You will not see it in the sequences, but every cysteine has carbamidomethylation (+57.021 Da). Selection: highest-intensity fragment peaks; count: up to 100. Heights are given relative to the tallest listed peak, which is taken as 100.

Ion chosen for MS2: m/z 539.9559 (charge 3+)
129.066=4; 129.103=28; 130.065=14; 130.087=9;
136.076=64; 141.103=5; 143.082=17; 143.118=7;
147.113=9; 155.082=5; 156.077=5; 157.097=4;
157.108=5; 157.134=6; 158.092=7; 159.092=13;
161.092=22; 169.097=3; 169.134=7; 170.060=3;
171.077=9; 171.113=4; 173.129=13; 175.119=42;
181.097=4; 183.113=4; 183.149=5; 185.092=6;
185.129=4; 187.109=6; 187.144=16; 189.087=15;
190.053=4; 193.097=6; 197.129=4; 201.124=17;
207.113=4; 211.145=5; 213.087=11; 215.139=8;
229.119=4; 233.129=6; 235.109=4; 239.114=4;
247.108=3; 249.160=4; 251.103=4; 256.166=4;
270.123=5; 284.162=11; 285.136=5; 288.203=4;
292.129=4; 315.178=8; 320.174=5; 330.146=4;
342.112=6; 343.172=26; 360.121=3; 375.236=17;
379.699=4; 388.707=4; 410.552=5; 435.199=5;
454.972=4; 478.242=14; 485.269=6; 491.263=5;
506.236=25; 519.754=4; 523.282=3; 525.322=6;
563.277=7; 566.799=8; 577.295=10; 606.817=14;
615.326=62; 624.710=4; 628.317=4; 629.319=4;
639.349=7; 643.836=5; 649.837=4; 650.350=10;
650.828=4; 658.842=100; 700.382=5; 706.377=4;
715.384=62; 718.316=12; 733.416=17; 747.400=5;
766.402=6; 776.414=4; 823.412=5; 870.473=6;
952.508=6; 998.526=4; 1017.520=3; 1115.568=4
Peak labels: 175.119 y1, 485.269 y7²⁺, 566.799 y8²⁺, 615.326 y9²⁺, 658.842 y10²⁺, 715.384 y11²⁺, 189.087 b2, 157.108 y1-H2O, 158.092 y1-NH3, 952.508 y7-NH3, 1115.568 y8-NH3, 606.817 y9-NH3²⁺, 649.837 y10-H2O²⁺, 706.377 y11-H2O²⁺, 171.077 b2-H2O, 284.162 b3-H2O, 161.092 a2, 157.097 int. SP-CO, 173.129 int. IS-CO, 183.113 int. IS-H2O, 185.092 int. SP, 187.144 int. TI-CO, 197.129 int. TI-H2O, 201.124 int. IS, 215.139 int. TI, 320.174 int. YR, 136.076 imm. Y
Hits:
- STISPYYRQSLFR (secure)
Mods: none
Monoisotopic mass: 1616.8311 Da
Precursor mass error: +9.1 ppm
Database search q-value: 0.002
Protein match: Alpha-crystallin A chain (CRYAA, P02489)
Position in protein: 42-54
Organism: Homo sapiens
Precursor neutral mass: 1616.846 Da
Residues whose order the peaks leave open: S1-T2, Y7-F12

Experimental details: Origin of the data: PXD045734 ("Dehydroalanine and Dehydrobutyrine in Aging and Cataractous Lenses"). Source species: Homo sapiens. Sample conditions: material: lens fiber cells; extract: urea-insoluble fraction; lens region: cortex. Proteolysis was carried out with trypsin. The fragmentation method was HCD, and the measurements were made on Q Exactive.